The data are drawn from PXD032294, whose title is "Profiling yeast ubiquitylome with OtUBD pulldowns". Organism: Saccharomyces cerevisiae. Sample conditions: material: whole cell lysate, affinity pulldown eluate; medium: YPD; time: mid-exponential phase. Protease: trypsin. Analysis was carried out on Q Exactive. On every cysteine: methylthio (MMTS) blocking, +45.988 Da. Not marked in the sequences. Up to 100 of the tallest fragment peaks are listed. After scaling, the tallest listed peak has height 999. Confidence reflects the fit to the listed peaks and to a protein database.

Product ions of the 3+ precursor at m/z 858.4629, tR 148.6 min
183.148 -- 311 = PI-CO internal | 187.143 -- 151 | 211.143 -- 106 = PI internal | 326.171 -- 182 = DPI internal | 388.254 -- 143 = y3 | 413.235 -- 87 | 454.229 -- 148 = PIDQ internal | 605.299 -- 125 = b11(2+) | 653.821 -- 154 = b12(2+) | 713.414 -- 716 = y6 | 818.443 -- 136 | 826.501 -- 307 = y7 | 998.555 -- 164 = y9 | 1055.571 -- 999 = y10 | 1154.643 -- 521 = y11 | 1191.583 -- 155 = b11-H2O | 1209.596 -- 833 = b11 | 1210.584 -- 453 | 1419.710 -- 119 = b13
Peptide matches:
1. TPFIALHAQDDPIVGGDLPIDQIK 90%
Modifications: none
Molecular formula: C117H185N29O36
Calculated monoisotopic mass: 2572.3537 Da
Mass error: +5.1 ppm
Explained intensity: 86%
Bond coverage: 8 of 23
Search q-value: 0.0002
Taxon: Saccharomyces cerevisiae
Residues the ladder does not order: T1-D11, G16-D17, P19-D21, Q22-K24